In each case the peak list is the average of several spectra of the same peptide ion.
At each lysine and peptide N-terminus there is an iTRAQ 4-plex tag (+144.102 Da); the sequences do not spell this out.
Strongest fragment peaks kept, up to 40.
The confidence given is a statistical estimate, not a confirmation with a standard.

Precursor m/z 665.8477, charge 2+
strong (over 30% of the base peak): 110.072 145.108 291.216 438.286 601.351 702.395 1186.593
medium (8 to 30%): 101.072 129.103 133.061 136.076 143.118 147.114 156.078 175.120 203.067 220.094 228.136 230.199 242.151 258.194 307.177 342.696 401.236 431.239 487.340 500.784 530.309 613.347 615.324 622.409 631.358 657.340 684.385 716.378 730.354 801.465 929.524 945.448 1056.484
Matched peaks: y1 +K at 291.216 | y2 +F at 438.286 | y3 +Y at 601.351 | y4 +D at 716.378 | y6 +ND at 945.448 | b1 +L at 258.194 | b4 +QND at 615.324 | b5 +D at 730.354 | y7-NH3 at 1056.484 | a1 at 230.199 | prec-NH3++ at 657.340 | immonium Q at 101.072 | immonium Y at 136.076 | cleaved tag at 145.108
Candidate peptides: {"LQNDDYFK": "99%"}
Mods: only the fixed ones | Elemental formula: C55[13C]6H91N13[15N]2O18 | Calculated mass: 1329.6809 Da | Explained intensity: 47% | Backbone bonds with an ion: 6 of 7 | Protein's organism: Plasmodium falciparum | Stretches of unproven order: N3-D4

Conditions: Sample organism: Plasmodium falciparum. Which fragmentation method? HCD.